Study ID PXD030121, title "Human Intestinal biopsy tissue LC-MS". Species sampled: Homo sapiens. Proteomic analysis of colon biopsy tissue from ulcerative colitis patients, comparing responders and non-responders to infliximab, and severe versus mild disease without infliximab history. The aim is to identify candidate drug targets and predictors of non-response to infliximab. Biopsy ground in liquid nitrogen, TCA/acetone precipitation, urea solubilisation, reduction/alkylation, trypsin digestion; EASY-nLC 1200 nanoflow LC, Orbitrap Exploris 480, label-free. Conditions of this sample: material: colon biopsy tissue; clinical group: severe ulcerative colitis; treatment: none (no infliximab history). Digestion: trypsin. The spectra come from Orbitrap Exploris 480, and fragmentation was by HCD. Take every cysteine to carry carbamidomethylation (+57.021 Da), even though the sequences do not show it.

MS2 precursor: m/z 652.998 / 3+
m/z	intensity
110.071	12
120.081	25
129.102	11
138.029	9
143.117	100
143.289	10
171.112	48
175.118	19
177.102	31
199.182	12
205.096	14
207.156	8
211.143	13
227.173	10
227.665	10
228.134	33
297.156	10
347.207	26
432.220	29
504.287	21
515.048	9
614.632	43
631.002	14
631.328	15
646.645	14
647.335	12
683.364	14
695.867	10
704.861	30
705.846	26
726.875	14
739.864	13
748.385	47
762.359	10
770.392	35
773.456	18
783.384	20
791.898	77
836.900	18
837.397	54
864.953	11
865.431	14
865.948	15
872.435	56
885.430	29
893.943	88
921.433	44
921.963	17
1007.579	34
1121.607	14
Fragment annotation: 175.118 y1 | 773.456 y7 | 1007.579 y9 | 504.287 y9++ | 1121.607 y10 | 704.861 y13++ | 748.385 y14++ | 865.431 y16++ | 893.943 y17++ | 171.112 b2 | 228.134 b3 | 791.898 b16++ | 695.867 y13-H2O++ | 739.864 y14-NH3++ | 885.430 y17-NH3++ | 783.384 b16-NH3++ | 143.117 a2 | 647.335 precursor-NH3+++ | 177.102 internal GF-CO | 205.096 internal GF | 110.071 H immonium | 120.081 F immonium
ID: AVGFSSGTENPHGVK[+43.0058]AVTR [55%] or something else [45%]
Measured neutral mass: 1955.972 Da